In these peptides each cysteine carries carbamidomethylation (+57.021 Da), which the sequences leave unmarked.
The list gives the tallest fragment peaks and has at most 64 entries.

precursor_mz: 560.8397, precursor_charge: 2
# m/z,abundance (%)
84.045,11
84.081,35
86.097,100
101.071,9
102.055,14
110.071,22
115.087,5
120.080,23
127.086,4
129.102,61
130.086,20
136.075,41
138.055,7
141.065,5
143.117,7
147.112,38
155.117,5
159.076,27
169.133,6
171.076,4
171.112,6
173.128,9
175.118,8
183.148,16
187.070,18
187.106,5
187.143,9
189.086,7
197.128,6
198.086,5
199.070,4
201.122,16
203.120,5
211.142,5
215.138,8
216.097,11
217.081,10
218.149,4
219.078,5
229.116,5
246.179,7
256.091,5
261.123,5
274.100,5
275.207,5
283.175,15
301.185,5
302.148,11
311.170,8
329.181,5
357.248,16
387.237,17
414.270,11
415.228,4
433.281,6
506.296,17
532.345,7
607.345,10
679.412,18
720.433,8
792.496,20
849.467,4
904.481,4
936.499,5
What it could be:
* GGTILFVGTKK - 0.99
Elemental formula: C52H89N13O14; Error: -0.3 ppm; Intensity explained: 44%; Bond coverage: 7 of 10; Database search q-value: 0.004; Residues whose order the peaks leave open: G1-T3, G8-T9
Marked peaks: 86.097 -> L/I immonium | 129.102 -> y1-H2O | 147.112 -> y1 | 84.081 -> K-NH3 immonium | 120.080 -> F immonium | 130.086 -> y1-NH3 | 792.496 -> y7 | 679.412 -> y6 | 216.097 -> b3 | 311.170 -> b4-H2O | 532.345 -> y5 | 433.281 -> y4 | 329.181 -> b4 | 301.185 -> a4 | 275.207 -> y2 | 198.086 -> b3-H2O

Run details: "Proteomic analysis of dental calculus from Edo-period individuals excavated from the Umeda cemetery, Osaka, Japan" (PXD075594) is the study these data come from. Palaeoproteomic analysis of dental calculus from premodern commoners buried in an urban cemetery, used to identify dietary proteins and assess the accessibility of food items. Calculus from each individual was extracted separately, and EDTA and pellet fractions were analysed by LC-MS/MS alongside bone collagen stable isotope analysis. The sample: organism: Homo sapiens; material: dental calculus (archaeological). The protease used was trypsin. Acquisition: HCD on Q Exactive Plus.